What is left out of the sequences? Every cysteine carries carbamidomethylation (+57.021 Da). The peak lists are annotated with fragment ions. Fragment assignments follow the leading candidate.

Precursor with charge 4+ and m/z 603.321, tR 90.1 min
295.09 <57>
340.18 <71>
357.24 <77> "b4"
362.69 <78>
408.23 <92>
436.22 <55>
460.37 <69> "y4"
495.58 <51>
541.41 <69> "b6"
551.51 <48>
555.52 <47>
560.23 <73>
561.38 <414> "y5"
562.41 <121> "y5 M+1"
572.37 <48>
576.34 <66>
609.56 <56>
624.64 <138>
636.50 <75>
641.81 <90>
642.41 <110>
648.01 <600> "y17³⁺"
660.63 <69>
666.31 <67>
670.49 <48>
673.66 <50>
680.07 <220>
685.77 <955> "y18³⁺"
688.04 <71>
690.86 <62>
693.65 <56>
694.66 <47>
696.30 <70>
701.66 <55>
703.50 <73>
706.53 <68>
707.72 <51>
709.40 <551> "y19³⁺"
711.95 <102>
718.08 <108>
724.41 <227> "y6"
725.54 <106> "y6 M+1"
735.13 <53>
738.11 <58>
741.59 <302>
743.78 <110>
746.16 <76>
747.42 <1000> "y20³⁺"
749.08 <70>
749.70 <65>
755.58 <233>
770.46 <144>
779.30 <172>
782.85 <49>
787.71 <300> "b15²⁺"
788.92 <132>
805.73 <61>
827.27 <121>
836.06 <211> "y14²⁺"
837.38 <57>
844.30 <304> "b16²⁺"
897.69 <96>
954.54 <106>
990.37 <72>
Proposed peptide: GNNAIAAKDYQKALDLYTKAIE
Assignment confidence: 0.99
Mods: none
Molecular formula: C107H172N28O35
Theoretical neutral mass: 2409.2540 Da
Explained intensity: 53%
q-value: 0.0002
Protein: Small glutamine-rich tetratricopeptide repeat-containing protein 2 (sgt2, O13797)
Location: 90-111
Protein's organism: Schizosaccharomyces pombe
Order taken from the database: G1-N2, A7-K8, D9-D15, K19-E22

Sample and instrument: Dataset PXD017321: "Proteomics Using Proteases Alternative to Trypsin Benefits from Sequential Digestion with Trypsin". organism=Schizosaccharomyces pombe OY26. Mass spectrometer: LTQ Orbitrap Elite. Fragmentation method: CID. Fragments were measured at unit resolution, so match them within 0.5 m/z.